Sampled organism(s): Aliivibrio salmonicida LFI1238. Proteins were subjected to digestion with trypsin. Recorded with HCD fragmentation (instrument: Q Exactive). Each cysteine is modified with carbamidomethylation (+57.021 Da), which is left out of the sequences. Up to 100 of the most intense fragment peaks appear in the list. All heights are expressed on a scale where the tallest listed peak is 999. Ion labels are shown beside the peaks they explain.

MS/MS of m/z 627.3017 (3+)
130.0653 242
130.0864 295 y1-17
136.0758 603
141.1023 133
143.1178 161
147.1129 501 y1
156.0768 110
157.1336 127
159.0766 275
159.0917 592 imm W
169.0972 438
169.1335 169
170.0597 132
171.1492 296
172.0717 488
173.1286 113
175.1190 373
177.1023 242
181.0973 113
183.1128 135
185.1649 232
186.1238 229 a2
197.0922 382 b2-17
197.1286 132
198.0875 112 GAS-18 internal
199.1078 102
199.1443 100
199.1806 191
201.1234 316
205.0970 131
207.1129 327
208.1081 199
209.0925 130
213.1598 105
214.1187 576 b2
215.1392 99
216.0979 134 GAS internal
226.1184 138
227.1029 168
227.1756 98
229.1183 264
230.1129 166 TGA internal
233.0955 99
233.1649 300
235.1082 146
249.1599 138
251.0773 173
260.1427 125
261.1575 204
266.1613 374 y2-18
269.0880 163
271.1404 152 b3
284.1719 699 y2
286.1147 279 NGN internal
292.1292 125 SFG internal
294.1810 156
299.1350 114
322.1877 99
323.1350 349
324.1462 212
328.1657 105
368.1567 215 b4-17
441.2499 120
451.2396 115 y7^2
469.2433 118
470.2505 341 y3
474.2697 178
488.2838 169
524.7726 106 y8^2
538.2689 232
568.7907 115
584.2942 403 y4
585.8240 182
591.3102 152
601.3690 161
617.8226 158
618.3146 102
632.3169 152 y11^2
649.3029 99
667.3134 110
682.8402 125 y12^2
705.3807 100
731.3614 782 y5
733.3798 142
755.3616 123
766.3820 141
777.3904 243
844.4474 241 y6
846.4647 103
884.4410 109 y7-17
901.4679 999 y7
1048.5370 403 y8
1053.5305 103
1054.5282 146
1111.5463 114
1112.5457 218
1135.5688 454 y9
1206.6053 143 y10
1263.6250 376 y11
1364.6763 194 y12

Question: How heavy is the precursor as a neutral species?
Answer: The expression (m/z − 1.00728) × 3 evaluates to 1878.883 Da.

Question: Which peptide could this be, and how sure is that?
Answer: VNGNMTGASFGLFNWHK
Confidence in the match: 99%

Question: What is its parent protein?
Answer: Exported protein (VSAL_I2450, B6EK80), residues 91 to 107.